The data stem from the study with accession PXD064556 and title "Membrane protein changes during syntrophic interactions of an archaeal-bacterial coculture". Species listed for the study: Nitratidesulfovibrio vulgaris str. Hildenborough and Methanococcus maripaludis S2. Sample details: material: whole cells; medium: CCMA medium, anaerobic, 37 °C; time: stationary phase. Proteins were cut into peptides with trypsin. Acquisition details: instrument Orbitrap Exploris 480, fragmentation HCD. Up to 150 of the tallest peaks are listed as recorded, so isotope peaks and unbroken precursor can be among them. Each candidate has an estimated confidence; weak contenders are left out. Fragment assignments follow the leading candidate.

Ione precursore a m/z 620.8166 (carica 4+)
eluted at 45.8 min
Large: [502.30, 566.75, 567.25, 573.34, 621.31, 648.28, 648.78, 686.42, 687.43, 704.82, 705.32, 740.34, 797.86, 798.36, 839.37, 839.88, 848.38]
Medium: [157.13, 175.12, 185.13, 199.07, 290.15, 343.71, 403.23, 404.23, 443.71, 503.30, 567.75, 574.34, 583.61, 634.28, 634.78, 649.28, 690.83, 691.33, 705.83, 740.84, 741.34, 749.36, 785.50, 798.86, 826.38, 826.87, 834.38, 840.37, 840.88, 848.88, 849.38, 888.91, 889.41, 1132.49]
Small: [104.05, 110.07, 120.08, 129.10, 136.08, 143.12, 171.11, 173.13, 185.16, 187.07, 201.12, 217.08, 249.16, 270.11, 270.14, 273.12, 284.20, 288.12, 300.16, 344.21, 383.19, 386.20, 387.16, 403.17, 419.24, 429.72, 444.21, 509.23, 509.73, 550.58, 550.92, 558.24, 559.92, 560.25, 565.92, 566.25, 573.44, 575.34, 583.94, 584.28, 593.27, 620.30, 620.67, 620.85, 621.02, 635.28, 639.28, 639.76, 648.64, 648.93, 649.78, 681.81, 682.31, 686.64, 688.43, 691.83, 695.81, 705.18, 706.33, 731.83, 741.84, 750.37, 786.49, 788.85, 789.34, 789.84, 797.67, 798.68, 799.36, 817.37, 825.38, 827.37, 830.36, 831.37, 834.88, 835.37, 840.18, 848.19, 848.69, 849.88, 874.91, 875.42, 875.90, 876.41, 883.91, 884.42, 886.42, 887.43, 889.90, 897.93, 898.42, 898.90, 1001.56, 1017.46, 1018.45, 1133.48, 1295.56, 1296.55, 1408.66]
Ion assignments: 175.12 y1 +R, 290.15 y2 +D, 403.23 y3 +L, 502.30 y4 +V, 573.34 y5 +A, 686.42 y6 +I, 343.71 y6^2, 785.50 y7 +V, 1001.56 y9 +DT, 419.24 b3 +RVY, 749.36 b6 +TND, 886.42 b7 +H, 443.71 b7^2, 1017.46 b8 +M, 509.23 b8^2, 1132.49 b9 +D, 566.75 b9^2, 1295.56 b10 +Y, 648.28 b10^2, 704.82 b11^2 +I, 740.34 b12^2 +A, 797.86 b13^2 +D, 848.38 b14^2 +T, 565.92 b14^3, 273.12 y2-NH3, 386.20 y3-NH3, 120.08 b2-NH3^2, 558.24 b9-NH3^2, 639.28 b10-H2O^2, 639.76 b10-NH3^2, 695.81 b11-H2O^2, 731.83 b12-NH3^2, 788.85 b13-H2O^2, 789.34 b13-NH3^2, 839.37 b14-H2O^2, 888.91 b15-H2O^2, 143.12 internal AV-CO, 157.13 internal IA-CO, 171.11 internal AV, 173.13 internal TV-CO, 185.13 internal IA, 187.07 internal AD, 199.07 internal DT-H2O, 201.12 internal TV, 217.08 internal DT, 270.11 internal ADT-H2O, 284.20 internal VIA, 288.12 internal ADT, 300.16 internal IAD, 104.05 immonium M, 110.07 immonium H, 136.08 immonium Y, 344.21 y6^2 13C, 404.23 y3 13C, 444.21 b7^2 13C, 503.30 y4 13C, 509.73 b8^2 13C, 566.25 b14^3 13C, 567.25 b9^2 13C, 567.75 b9^2 13C2, 574.34 y5 13C, 575.34 y5 13C2, 648.78 b10^2 13C, 649.28 b10^2 13C2, 649.78 b10^2 13C3, 687.43 y6 13C, 688.43 y6 13C2, 705.32 b11^2 13C, 705.83 b11^2 13C2, 706.33 b11^2 13C3, 740.84 b12^2 13C, 741.34 b12^2 13C2, 741.84 b12^2 13C3, 789.84 b13-NH3^2 13C, 798.36 b13^2 13C, 798.86 b13^2 13C2, 799.36 b13^2 13C3, 839.88 b14-H2O^2 13C, 840.37 b14-H2O^2 13C2, 840.88 b14-H2O^2 13C3, 848.88 b14^2 13C, 849.38 b14^2 13C2, 849.88 b14^2 13C3, 889.41 b15-H2O^2 13C, 1296.55 b10 13C
Top candidate: RVYTNDHMDYIADTVIAVLDR, probability 99%
Elemental formula: C108H170N30O35S
Theoretical neutral mass: 2479.2166 Da
Taxon: Nitratidesulfovibrio vulgaris
Measured neutral mass: 2479.237 Da
Order not shown by the fragments: R1-Y3, T4-D6